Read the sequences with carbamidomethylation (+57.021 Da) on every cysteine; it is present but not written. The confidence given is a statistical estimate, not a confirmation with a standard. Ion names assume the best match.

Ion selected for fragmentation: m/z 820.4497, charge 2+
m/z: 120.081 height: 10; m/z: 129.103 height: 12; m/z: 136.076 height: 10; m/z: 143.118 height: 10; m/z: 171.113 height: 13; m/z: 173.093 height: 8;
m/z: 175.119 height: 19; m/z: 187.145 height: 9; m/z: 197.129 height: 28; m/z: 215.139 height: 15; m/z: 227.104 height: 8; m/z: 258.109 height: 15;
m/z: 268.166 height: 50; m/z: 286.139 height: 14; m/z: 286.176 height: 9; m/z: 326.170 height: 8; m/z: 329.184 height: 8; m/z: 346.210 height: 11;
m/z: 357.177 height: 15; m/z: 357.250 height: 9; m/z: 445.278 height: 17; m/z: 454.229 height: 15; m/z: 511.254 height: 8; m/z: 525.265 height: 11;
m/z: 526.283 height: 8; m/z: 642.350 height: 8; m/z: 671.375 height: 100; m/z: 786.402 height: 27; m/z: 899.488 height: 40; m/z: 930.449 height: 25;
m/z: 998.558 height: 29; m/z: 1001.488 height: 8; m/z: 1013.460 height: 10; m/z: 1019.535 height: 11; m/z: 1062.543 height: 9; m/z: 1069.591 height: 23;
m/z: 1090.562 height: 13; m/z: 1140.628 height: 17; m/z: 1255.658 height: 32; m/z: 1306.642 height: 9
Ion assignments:
y3 +QAK: 346.210
y4 +V: 445.278
y6 +PE: 671.375
y7 +D: 786.402
y8 +L: 899.488
y9 +V: 998.558
y10 +A: 1069.591
y11 +A: 1140.628
y12 +D: 1255.658
b2 +LT: 215.139
b3 +A: 286.176
b7: 642.350
y1-H2O: 129.103
y3-NH3: 329.184
b2-H2O: 197.129
b3-H2O: 268.166
a2: 187.145
int AV-CO: 143.118
int AV: 171.113
int TA: 173.093
int PE: 227.104
int DAA: 258.109
int AVD: 286.139
int LDP: 326.170
int EVQ: 357.177
int PEVQ: 454.229
int PEVQA: 525.265
Hits:
1) LTAVDAAVLDPEVQAK, probability 99%
Modifications: none | Formula: C72H122N18O25 | Calculated mass: 1638.8829 Da | Matched intensity: 79% | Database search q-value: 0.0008 | Protein's organism: Streptomyces rimosus | Precursor neutral mass: 1638.885 Da | Termini: one end was not made by the enzyme

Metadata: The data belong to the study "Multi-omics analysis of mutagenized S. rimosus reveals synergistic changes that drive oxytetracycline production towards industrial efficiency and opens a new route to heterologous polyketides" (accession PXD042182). Material from Streptomyces rimosus subsp. rimosus was analysed. The sample: material: cells. Enzyme: trypsin. Source instrument: Q Exactive HF. The peak lists were processed by MaxQuant, which moves fragments of known charge to their 1+ m/z.